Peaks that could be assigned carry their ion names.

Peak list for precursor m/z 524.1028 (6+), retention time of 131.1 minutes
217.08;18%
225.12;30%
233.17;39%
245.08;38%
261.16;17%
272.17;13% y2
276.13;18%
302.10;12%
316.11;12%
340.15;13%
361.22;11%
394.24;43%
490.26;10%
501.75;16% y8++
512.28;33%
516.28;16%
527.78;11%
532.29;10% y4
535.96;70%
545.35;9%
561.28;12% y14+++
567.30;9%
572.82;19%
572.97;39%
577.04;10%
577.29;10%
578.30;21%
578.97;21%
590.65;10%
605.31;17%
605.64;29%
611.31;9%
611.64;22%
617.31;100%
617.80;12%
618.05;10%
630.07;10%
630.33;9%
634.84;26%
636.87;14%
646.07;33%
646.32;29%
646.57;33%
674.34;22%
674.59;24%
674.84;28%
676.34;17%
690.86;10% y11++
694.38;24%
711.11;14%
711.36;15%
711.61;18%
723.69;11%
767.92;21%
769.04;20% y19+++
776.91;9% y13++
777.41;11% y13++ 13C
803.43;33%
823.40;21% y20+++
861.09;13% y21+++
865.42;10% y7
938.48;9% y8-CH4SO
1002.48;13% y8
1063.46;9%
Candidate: AVGAFILYHDKENETAIHKHFADM[+15.9949]LPR, probability 0.90
Chemical formula: C142H215N39O40S
Calculated monoisotopic mass: 3138.5709 Da
Error: +0.7 ppm
Bond coverage: 10 of 26
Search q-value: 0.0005
Protein match: FI07923p (Karybeta3, Q9VN44)
Protein positions: 193-219
Neutral mass: 3138.573 Da

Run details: Sample: Drosophila melanogaster. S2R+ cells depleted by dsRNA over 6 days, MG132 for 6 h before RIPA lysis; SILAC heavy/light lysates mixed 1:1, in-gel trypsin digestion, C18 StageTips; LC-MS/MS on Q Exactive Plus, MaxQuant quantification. The sample: strain: S2R+; material: cells; genotype: control knockdown (lacZ dsRNA). Digestion enzyme: trypsin. Run on Q Exactive Plus, fragmented with HCD.